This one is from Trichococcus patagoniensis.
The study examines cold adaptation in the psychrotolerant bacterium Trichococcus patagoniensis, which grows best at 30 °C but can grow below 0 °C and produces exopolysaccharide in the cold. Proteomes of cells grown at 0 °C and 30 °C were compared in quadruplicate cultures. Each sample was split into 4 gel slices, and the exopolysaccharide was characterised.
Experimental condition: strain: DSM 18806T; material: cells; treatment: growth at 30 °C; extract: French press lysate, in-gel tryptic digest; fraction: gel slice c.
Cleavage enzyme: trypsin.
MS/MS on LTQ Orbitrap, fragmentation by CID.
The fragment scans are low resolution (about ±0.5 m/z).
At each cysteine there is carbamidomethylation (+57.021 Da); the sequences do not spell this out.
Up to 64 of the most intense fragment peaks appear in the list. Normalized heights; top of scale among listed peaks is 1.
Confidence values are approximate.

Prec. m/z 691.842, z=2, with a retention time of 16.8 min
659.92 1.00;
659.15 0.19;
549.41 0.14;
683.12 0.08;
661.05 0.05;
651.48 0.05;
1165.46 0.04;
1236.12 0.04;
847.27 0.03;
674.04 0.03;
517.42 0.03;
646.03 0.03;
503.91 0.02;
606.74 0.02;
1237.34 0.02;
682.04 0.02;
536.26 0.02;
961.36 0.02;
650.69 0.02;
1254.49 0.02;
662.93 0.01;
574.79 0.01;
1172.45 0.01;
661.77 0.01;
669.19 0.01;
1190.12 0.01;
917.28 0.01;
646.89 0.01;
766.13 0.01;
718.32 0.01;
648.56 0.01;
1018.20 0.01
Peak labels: y9(2+) 549.41 | b7 847.27 | b10 1165.46
Sequence: AVDYLRENGM[+15.9949]AK
Assignment confidence: 99%
Other contenders: none in contention
Mods: oxidation on M10
Theoretical neutral mass: 1381.6660 Da
Explained intensity: 10%
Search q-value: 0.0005
Species: Trichococcus patagoniensis
Precursor neutral mass: 1381.669 Da
Order not shown by the fragments: A1-D3, Y4-E7, N8-M10, A11-K12